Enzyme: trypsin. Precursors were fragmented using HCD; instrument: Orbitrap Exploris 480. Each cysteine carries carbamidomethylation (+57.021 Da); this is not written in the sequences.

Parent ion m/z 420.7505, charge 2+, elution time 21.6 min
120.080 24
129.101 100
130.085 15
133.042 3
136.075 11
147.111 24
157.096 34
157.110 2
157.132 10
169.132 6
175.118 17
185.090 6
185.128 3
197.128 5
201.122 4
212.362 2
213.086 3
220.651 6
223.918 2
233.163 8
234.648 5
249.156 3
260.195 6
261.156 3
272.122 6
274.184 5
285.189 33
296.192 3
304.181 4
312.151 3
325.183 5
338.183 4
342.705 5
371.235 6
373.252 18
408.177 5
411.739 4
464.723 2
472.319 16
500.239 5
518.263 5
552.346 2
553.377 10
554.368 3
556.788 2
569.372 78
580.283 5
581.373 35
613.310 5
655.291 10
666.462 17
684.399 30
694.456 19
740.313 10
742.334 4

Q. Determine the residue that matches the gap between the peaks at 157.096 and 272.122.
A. The spacing of 115.026 matches aspartate (D), whose residue mass is 115.027.

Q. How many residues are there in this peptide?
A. Length: 8 residues.

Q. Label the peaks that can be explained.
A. y(1) = 175.118, y(2) = 274.184, y(3) = 373.252, y(4) = 472.319, y(5) = 569.372, y(5)++ = 285.189, y(6) = 684.399, y(6)++ = 342.705, b(2) = 157.096, b(3) = 272.122, y(5)-NH3 = 552.346, a(2) = 129.101, p-H2O++ = 411.739, internal PV-CO = 169.132, internal DP-CO = 185.090, internal PV = 197.128, internal DP = 213.086, internal PVV = 296.192, internal VDP = 312.151

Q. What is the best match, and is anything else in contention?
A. {"GVDPVVVR": 0.99}

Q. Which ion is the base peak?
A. Peak m/z 129.101 -> a(2): the first 2 residues (GV), charge 1+, minus CO.